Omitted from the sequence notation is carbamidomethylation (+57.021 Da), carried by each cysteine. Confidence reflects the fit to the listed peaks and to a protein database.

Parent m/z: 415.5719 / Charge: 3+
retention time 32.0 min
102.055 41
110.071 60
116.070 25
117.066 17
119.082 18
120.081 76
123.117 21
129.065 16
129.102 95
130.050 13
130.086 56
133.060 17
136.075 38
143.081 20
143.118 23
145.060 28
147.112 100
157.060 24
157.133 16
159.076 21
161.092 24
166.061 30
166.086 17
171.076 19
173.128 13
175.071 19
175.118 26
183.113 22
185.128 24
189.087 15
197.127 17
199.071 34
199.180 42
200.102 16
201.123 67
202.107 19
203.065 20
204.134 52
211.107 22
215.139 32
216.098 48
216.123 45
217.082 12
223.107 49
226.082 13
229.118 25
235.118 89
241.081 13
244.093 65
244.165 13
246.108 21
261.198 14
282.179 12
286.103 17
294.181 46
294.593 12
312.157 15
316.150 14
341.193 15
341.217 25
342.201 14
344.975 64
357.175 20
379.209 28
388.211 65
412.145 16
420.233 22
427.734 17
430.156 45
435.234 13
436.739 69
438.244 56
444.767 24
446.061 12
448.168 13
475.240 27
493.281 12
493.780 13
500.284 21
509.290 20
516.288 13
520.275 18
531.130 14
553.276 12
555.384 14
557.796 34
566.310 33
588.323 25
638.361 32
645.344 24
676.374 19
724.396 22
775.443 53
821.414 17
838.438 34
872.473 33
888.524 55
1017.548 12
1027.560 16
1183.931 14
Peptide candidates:
#1 INELVRPEFK - 0.99
Modifications: none; Chemical formula: C57H93N15O16; Precursor mass error: +1.1 ppm; Cleavages seen: 8 of 9; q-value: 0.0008; Order not shown by the fragments: P7-E8
Labelled peaks: immonium E 102.055, immonium F 120.081, y1-H2O 129.102, y1-NH3 130.086, y1 147.112, b2-NH3 211.107, y2 294.181, internal ELV 342.201, b3 357.175, y7++ 444.767, y8-H2O++ 500.284, y8++ 509.290, y4 520.275, y9-NH3++ 557.796, y9++ 566.310, y5 676.374, y6 775.443, y7 888.524

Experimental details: The specimen is from Actinia fragacea. Conditions of this sample: extract: SDT buffer protein extract, trypsin digest. The proteins were cleaved with trypsin. The experiment used Q Exactive HF as its mass spectrometer.